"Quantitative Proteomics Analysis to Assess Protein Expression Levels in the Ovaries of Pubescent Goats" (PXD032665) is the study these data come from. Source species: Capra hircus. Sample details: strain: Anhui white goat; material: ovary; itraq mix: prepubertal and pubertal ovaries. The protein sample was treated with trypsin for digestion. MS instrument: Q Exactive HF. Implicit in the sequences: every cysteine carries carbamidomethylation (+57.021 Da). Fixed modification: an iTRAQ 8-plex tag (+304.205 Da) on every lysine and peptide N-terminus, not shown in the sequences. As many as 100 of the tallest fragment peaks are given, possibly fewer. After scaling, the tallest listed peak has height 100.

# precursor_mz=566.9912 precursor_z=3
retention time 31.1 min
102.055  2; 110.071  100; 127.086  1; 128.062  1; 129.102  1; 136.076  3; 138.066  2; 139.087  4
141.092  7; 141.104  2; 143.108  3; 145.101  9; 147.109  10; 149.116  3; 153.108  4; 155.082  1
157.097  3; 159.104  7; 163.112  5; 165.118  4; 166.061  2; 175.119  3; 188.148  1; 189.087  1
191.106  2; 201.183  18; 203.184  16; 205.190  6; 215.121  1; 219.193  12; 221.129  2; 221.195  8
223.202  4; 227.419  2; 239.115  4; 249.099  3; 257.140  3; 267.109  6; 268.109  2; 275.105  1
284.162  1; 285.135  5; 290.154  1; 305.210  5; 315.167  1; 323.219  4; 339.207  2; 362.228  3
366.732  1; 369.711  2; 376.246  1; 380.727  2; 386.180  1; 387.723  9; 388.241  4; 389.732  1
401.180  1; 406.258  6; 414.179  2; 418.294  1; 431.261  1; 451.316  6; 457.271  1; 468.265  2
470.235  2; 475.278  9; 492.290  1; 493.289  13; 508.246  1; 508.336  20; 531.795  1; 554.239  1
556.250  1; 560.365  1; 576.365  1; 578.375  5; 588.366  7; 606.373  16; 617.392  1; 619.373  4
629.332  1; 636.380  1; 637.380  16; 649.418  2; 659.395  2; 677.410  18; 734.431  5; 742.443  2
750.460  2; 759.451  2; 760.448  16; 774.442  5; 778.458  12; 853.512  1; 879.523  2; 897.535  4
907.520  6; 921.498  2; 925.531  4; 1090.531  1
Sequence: TSLATFHEGK
How sure: 99%
Modified residues: only the fixed ones; Calculated monoisotopic mass: 1697.9562 Da; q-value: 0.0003; Taxon: Capra hircus; Measured neutral mass: 1697.952 Da; Order taken from the database: none
Peak annotations:
imm. E	102.055
imm. H	110.071
int. HE-H2O	249.099
int. FH-CO	257.140
int. HE	267.109
int. FH	285.135
whole tag	305.210
int. TFH	386.180
y4++	387.723
b1+	406.258
y1+	451.316
b2-H2O+	475.278
b2+	493.289
y2+	508.336
b7++	531.795
a3+	578.375
b3-H2O+	588.366
b3+	606.373
y3-H2O+	619.373
y3+	637.380
a4+	649.418
b4-H2O+	659.395
b4+	677.410
a5+	750.460
b5-H2O+	760.448
y4+	774.442
b5+	778.458
a6+	897.535
b6-H2O+	907.520
y5+	921.498
b6+	925.531